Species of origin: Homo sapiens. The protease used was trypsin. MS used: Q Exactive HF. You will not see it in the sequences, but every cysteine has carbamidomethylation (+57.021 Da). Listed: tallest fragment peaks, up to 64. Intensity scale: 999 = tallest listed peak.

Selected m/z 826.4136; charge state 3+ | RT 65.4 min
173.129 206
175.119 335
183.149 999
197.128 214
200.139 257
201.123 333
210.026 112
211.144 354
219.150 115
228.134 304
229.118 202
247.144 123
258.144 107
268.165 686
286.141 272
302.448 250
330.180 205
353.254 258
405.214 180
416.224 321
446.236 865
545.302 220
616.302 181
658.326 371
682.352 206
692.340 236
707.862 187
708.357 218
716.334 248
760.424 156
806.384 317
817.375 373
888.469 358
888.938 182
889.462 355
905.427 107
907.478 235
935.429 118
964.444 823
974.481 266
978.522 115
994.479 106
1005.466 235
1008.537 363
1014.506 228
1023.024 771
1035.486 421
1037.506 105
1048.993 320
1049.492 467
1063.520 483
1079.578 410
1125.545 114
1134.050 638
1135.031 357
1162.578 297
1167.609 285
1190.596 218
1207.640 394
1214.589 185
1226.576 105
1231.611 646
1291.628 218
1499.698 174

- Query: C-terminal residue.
  R (arginine).

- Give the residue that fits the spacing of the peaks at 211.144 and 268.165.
  The step is 57.021; glycine (G) has residue mass 57.021 and matches it.

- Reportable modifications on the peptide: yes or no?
  Yes, the peptide is modified: an acetaldehyde adduct on the N-terminus.

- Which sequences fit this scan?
  [+26.0157]-ALGISPFHEHAEVVFTANDSGPR (fairly confident)

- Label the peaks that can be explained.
  183.149 [a2]; 964.444 [y9]; 268.165 [b3]; 1134.050 [y21^2]; 1063.520 [y10]; 1049.492 [y19^2 isotope]; 817.375 [y8]; 658.326 [b12^2]; 211.144 [b2]; 175.119 [y1]; 201.123 [internal-IS]; 416.224 [y4]; 1048.993 [y19^2]; 806.384 [y15-NH3^2]; 1162.578 [y11]; 716.334 [y7]; 1005.466 [y18^2]; 1291.628 [y12]; 1190.596 [y22^2]; 173.129 [internal-IS-CO]; 229.118 [internal-EV]; 707.862 [b13^2]; 1499.698 [y14]; 247.144 [internal-VF]; 978.522 [b9]; 219.150 [internal-VF-CO]; 1125.545 [y21-NH3^2]; 258.144 [internal-GIS]

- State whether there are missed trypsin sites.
  The peptide contains none.